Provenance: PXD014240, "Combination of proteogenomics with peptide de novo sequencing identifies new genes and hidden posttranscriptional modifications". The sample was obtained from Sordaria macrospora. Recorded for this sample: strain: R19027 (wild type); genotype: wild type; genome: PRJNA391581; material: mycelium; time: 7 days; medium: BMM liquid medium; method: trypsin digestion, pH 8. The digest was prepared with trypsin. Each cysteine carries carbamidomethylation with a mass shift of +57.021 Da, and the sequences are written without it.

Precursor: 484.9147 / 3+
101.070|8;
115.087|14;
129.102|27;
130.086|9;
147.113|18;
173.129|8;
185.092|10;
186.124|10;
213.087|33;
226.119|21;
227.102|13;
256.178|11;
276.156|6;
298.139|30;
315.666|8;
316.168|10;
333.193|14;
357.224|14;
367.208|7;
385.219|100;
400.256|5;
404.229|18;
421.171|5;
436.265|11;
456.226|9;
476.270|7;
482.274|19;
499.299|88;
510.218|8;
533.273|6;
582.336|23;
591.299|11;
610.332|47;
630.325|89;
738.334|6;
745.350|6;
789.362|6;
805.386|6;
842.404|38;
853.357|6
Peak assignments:
mz,ion
147.113,y1
276.156,y2
476.270,y4
591.299,y5
738.334,y6
853.357,y7
186.124,b2
400.256,b4
129.102,y1-H2O
130.086,y1-NH3
789.362,y7-CH4SO
Assignment: GKITVTDM(ox)DSIEK [0.90]
Bond coverage: 8 of 12
Order taken from the database: G1-K2, I3-T4, V5-T6, S10-I11
Apparently also in the isolation window: RVEPQPDPEAWK (3+), giving b2 256.178, y2 333.193, b3 385.219, y3 404.229, b4 482.274, y4 533.273, b5 610.332, y5 630.325, y6 745.350, y7 842.404